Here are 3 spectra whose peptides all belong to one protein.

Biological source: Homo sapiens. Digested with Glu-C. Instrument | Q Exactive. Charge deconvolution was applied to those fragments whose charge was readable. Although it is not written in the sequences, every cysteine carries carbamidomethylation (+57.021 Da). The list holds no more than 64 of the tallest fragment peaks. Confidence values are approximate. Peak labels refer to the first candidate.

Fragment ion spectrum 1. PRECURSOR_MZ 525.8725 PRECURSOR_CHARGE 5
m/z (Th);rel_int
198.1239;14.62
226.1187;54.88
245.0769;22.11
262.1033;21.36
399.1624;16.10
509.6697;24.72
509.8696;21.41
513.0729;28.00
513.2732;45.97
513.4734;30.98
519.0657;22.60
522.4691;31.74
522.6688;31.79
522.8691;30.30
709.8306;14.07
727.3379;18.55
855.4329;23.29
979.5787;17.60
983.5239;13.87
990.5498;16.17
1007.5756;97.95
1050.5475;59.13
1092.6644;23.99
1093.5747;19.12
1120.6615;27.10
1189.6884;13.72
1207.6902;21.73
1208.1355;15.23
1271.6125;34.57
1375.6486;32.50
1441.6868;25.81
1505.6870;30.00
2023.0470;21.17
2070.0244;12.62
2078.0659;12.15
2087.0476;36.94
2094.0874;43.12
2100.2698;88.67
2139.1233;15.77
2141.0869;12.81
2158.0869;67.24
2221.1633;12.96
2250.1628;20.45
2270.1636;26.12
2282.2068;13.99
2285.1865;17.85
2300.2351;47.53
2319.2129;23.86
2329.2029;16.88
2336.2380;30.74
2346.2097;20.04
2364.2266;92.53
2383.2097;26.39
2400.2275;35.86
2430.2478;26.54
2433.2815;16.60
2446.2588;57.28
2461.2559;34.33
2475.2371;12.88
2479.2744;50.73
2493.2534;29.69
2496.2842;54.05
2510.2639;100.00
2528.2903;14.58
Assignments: y2 at 262.1033, y3 at 399.1624, y6 at 727.3379, y7 at 855.4329, y8 at 983.5239, y10 at 1271.6125, y11²⁺ at 709.8306, y12 at 1505.6870, y17 at 2087.0476, y18 at 2158.0869, y20 at 2400.2275, y21 at 2528.2903, b2 at 226.1187, b9 at 1007.5756, b10 at 1120.6615, b11 at 1207.6902, b20 at 2364.2266, y2-NH3 at 245.0769, y9-H2O at 1093.5747, y12-CH4SO at 1441.6868, y17-CH4SO at 2023.0470, y17-NH3 at 2070.0244, y18-CH4SO at 2094.0874, y20-NH3 at 2383.2097, y21-H2O at 2510.2639, b9-NH3 at 990.5498, b11-H2O at 1189.6884, b20-CH4SO at 2300.2351, b20-H2O at 2346.2097, b21-NH3 at 2461.2559, a2 at 198.1239, a9 at 979.5787, a10 at 1092.6644, a20 at 2336.2380, precursor-CH4SO⁵⁺ at 513.0729, precursor-NH3⁵⁺ at 522.4691, precursor-CH4SO⁵⁺ M+1 at 513.2732, precursor-CH4SO⁵⁺ M+2 at 513.4734, precursor-NH3⁵⁺ M+1 at 522.6688, precursor-NH3⁵⁺ M+2 at 522.8691
Potential peptides:
* PQNKAARLQISM(ox)CQKKAKEHNE (prob. 99%)

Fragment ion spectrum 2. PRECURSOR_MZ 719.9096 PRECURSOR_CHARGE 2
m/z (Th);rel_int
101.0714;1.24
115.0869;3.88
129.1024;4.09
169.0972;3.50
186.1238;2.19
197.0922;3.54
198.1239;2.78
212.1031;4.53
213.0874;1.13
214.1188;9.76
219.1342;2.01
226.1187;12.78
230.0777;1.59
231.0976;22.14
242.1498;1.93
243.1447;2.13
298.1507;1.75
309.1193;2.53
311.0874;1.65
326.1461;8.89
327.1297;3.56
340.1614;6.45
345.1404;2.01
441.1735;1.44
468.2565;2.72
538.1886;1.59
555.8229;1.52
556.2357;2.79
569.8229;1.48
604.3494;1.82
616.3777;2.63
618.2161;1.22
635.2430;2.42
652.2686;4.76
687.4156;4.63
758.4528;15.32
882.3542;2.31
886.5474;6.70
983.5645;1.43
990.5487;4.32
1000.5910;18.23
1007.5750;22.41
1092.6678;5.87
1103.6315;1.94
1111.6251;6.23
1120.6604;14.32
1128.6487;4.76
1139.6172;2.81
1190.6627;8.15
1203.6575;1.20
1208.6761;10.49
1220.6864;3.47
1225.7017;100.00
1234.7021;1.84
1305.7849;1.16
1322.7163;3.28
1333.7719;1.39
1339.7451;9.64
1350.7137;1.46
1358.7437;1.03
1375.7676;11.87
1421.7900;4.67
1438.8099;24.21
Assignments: y2 at 219.1342, y5 at 616.3777, y6 at 687.4156, y7 at 758.4528, y8 at 886.5474, y9 at 1000.5910, y10 at 1128.6487, y11 at 1225.7017, y12 at 1339.7451, b2 at 214.1188, b11 at 1220.6864, b12 at 1333.7719, y9-NH3 at 983.5645, y10-NH3 at 1111.6251, y10-H2O²⁺ at 555.8229, y11-NH3 at 1208.6761, y11-H2O²⁺ at 604.3494, y12-NH3 at 1322.7163, b2-NH3 at 197.0922, b11-NH3 at 1203.6575, a2 at 186.1238, precursor at 1438.8099, internal PQ-CO at 198.1239, internal NP at 212.1031, internal PQ at 226.1187, internal LQ at 242.1498, internal NK at 243.1447, internal NPQ at 340.1614, internal PQNK at 468.2565, imm Q at 101.0714
Potential peptides:
* VNPQNKAARLQIS (prob. 99%)

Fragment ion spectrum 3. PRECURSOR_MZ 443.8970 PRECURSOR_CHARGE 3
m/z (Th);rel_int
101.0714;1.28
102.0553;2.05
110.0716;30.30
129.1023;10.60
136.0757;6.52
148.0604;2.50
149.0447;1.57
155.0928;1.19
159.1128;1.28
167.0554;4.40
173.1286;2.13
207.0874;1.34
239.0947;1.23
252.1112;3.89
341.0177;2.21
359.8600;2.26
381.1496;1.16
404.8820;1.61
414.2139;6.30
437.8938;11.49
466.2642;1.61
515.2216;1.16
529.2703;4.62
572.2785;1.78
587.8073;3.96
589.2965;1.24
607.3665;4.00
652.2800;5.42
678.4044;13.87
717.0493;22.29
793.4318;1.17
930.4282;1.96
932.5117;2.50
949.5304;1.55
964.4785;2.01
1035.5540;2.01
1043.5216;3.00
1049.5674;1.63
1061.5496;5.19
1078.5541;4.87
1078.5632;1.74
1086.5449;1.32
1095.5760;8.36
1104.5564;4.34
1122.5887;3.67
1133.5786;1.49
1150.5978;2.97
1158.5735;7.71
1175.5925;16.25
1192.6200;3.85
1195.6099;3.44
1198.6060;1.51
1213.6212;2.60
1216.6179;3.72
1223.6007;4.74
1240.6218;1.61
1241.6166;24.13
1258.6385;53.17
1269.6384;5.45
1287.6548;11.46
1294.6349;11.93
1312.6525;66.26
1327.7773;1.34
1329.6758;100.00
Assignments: y5 at 678.4044, y6 at 793.4318, y7 at 949.5304, y8 at 1078.5632, y9 at 1192.6200, b2 at 252.1112, b3 at 381.1496, b5 at 652.2800, b7 at 964.4785, b9 at 1240.6218, y7-NH3 at 932.5117, y7-H2O²⁺ at 466.2642, y8-NH3 at 1061.5496, y9-NH3 at 1175.5925, y9-H2O²⁺ at 587.8073, b9-NH3 at 1223.6007, precursor-H2O³⁺ at 437.8938, precursor at 1329.6758, internal NERD at 515.2216, imm E at 102.0553, imm H at 110.0716, imm Y at 136.0757
Potential peptides:
* HNERDRRIYA (prob. 99%)

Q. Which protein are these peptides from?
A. Peptidyl-prolyl cis-trans isomerase FKBP5 (FKBP5, Q13451).

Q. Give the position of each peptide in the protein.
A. VNPQNKAARLQIS (380-392), PQNKAARLQISMCQKKAKEHNE (382-403), HNERDRRIYA (401-410).

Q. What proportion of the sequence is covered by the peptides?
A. They cover 7% of the protein, 31 of its 457 residues.